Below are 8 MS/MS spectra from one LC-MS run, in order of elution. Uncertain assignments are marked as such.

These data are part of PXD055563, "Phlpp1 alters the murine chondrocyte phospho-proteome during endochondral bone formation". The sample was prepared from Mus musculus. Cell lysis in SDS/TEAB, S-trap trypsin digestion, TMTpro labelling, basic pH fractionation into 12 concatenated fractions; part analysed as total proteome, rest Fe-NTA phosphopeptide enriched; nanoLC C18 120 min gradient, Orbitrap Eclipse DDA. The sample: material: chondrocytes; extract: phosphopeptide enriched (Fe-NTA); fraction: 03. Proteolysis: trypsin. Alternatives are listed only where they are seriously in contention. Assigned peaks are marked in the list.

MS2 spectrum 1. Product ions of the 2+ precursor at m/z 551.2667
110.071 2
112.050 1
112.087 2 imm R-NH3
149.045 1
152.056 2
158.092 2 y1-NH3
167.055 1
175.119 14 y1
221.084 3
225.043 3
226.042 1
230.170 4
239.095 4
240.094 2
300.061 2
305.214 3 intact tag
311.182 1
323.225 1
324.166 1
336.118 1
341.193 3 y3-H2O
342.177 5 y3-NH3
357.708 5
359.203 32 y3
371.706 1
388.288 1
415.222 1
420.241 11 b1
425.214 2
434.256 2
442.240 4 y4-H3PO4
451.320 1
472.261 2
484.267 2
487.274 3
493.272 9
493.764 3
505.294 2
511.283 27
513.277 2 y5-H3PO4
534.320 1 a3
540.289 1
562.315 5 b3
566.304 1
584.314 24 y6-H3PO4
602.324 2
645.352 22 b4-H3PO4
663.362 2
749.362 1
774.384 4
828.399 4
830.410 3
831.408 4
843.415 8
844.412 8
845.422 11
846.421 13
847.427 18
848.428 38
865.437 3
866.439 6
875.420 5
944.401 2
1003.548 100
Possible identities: {"[TMTpro]-DAAT[Phospho]PSR": "confident, 98%"}

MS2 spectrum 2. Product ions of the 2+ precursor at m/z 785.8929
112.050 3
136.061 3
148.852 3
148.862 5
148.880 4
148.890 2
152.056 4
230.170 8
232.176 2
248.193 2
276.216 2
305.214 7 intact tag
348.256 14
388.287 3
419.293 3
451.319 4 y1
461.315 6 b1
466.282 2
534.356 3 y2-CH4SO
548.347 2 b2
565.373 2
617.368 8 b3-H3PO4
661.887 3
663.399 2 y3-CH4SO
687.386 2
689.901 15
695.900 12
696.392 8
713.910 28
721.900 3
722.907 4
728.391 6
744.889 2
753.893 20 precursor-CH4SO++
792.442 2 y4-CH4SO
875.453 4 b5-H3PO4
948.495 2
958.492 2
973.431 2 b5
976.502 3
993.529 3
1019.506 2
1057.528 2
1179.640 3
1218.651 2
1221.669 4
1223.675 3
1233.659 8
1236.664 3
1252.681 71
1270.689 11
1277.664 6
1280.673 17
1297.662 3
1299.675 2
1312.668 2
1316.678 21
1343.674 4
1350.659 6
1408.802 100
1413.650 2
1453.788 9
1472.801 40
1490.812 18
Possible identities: {"[TMTpro]-RSS[Phospho]EEM[Oxidation]K[TMTpro]": "probable, 85%"}

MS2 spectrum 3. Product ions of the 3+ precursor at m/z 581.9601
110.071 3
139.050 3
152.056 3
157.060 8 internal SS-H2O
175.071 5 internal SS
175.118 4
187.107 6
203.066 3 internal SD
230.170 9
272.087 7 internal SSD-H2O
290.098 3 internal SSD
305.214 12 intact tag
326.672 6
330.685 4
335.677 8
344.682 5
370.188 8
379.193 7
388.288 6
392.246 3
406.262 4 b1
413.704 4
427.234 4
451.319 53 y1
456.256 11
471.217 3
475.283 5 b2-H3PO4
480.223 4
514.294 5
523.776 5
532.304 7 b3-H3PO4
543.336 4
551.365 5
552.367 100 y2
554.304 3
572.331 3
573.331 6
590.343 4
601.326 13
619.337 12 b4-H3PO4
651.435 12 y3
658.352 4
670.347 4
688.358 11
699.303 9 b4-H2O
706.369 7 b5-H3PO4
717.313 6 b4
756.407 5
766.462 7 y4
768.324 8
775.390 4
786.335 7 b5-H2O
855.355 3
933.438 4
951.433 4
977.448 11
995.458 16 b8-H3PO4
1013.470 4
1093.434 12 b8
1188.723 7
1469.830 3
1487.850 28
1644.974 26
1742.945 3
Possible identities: {"[TMTpro]-TS[Phospho]GSSSSDVTK[TMTpro]": "confident, 98%"}

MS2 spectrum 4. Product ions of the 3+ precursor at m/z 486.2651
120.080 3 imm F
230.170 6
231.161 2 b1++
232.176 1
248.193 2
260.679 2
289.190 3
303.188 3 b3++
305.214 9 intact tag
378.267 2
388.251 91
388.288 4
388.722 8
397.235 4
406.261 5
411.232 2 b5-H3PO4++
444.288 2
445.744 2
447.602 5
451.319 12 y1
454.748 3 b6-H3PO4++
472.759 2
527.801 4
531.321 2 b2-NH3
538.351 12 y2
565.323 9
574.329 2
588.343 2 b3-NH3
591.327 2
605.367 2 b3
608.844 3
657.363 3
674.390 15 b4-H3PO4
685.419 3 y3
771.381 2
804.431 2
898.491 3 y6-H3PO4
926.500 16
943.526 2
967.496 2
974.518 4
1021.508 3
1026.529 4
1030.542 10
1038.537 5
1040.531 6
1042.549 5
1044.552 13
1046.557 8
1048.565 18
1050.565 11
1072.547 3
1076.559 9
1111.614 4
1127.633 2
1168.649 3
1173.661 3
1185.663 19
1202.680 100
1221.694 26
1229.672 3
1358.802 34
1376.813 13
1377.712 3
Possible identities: {"[TMTpro]-RSGS[Phospho]FSK[TMTpro]": "probable, 90%"}

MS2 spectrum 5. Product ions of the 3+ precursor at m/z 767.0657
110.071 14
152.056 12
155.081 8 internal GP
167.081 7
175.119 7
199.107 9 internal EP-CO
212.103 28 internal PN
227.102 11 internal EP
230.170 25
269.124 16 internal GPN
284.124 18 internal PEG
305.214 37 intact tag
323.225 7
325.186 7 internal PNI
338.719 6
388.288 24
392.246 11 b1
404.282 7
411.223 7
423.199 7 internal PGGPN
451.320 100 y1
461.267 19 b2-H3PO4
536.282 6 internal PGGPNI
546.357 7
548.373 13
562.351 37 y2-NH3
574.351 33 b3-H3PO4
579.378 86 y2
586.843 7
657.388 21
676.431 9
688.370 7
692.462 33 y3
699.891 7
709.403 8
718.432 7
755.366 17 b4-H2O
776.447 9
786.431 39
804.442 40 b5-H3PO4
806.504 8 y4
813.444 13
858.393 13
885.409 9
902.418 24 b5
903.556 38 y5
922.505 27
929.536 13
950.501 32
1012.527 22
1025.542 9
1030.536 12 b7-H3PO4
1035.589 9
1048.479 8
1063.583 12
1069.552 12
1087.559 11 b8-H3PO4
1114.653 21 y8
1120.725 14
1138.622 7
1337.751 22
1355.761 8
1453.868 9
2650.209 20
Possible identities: {"[TMTpro]-SS[Phospho]ITEPEGPGGPNIQK[TMTpro]": "likely, 80%", "[TMTpro]-SSIT[Phospho]EPEGPGGPNIQK[TMTpro]": "unlikely, 15%"}

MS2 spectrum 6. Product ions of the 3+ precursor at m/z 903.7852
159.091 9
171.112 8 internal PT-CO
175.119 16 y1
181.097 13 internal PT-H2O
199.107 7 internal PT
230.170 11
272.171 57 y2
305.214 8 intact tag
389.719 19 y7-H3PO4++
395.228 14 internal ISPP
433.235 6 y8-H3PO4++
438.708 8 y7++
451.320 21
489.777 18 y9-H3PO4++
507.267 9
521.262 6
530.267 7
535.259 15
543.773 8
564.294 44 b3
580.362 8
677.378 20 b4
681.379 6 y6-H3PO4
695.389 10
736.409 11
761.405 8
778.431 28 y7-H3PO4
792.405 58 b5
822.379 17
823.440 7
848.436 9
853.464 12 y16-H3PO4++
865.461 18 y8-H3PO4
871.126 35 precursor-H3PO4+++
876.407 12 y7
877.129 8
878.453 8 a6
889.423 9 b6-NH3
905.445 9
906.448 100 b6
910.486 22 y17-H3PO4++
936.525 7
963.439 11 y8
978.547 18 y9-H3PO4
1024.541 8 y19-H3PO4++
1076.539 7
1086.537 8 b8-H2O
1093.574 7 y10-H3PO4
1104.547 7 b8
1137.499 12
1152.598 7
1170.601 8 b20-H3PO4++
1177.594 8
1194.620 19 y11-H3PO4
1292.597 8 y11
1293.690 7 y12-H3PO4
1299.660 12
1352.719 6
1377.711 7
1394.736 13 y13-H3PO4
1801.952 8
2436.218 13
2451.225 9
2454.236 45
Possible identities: {"[TMTpro]-GSDIDNPTLTVTDISPPSRS[Phospho]PR": "probable, 90%", "[TMTpro]-GSDIDNPTLTVTDISPPS[Phospho]RSPR": "unlikely, 5%"}

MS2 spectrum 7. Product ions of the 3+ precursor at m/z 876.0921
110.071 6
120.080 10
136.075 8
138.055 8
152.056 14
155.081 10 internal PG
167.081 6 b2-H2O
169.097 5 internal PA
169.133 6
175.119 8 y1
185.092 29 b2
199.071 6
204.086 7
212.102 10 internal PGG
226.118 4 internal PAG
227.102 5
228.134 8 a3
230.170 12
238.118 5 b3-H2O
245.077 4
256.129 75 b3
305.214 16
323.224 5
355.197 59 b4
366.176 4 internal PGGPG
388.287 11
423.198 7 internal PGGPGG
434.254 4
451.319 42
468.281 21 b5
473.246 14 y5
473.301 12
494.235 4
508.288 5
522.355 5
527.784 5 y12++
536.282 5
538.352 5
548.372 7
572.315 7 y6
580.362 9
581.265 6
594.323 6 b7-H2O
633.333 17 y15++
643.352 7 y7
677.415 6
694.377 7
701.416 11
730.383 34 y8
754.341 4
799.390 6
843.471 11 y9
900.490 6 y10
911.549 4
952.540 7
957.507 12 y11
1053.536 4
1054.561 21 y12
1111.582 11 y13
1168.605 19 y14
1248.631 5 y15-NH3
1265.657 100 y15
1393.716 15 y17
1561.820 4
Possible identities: {"[Acetyl]-AAAVLSGASAGS[Phospho]PAGAPGGPGGLSAVGSGPR": "likely, 70%", "[Acetyl]-AAAVLSGAS[Phospho]AGSPAGAPGGPGGLSAVGSGPR": "unlikely, 15%", "[Acetyl]-AAAVLS[Phospho]GASAGSPAGAPGGPGGLSAVGSGPR": "unlikely, 15%"}

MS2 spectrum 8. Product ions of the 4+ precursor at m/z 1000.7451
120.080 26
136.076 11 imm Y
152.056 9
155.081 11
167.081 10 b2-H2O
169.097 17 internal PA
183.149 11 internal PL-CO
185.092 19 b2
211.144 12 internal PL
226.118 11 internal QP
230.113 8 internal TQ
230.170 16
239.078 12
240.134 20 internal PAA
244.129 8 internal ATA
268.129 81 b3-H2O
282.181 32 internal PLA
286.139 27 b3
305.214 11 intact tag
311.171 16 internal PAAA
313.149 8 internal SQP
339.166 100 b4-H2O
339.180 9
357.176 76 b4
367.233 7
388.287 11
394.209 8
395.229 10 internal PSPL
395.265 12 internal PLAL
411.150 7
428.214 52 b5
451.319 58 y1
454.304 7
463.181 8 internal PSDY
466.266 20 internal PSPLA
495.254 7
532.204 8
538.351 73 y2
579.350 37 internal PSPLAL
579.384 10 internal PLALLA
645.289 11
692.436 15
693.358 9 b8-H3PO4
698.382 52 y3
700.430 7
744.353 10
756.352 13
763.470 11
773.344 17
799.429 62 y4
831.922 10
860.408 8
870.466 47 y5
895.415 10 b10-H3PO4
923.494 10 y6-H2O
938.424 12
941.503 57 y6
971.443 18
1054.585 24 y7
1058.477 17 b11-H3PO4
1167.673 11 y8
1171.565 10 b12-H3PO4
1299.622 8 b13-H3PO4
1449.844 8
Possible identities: {"[Acetyl]-AATAAVS[Phospho]PSDYLQPAAATTQDSQPSPLALLAATC[Carbamidomethyl]SK[TMTpro]": "probable, 85%"}